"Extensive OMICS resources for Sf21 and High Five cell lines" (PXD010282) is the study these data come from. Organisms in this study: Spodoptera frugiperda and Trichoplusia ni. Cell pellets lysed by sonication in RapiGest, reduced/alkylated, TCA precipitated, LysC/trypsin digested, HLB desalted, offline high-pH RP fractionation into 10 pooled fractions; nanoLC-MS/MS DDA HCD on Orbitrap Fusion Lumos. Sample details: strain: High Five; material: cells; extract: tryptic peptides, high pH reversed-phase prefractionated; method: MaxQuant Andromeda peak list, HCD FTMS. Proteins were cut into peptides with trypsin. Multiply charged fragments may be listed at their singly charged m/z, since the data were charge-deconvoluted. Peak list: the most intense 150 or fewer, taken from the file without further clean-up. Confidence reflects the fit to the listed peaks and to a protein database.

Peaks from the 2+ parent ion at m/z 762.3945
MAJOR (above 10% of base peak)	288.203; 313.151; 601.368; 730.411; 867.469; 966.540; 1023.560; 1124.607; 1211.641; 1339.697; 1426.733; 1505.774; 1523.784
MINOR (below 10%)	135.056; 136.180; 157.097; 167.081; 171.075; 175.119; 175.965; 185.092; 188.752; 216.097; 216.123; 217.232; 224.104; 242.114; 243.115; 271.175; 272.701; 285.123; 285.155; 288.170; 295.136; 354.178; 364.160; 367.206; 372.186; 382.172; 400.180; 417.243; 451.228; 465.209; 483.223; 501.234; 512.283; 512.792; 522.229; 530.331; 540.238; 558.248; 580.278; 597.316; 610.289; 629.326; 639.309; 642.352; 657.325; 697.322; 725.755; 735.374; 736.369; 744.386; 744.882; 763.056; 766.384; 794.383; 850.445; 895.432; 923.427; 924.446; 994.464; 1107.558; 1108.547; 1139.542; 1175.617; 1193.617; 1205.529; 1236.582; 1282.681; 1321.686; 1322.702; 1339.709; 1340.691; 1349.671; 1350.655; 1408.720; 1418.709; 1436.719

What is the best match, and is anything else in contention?
PSGASTGVHEALELR - 99%

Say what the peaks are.
a2	157.097
b2-18	167.081
y1	175.119
b2	185.092
internal-SGA	216.097
b3-18	224.104
b3	242.114
b3+i	243.115
y2-17	271.175
a4	285.155
y2	288.203
b4-18	295.136
b4	313.151
a5	372.186
b5-18	382.172
b5	400.180
y3	417.243
internal-HEAL	451.228
b6-18	483.223
b6	501.234
y9^2	512.283
y4	530.331
b7-18	540.238
b7	558.248
y11-18^2	597.316
y5	601.368
a8	629.326
b8-18	639.309
b8	657.325
y6	730.411
a9	766.384
b9	794.383
y7-17	850.445
y7	867.469
a10	895.432
b10	923.427
y8	966.540
b11	994.464
y9	1023.560
y10	1124.607
y11-18	1193.617
y11	1211.641
b13	1236.582
y12	1282.681
y13-18	1321.686
y13	1339.697
y13+i	1340.691
b14	1349.671
y14-18	1408.720
y14	1426.733
precursor	1523.784

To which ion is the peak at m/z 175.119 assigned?
Ion y1 is the peak at m/z 175.119: the last residue (R), charge 1+.

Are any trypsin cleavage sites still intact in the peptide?
No site was missed.

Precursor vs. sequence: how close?
+0.3 ppm, based on a calculated m/z of 762.3943.

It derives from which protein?
Enolase (LOC118269470, A0A9R0D522, Spodoptera frugiperda), residues 49 to 63 (not unique: other genes encoding it, 3).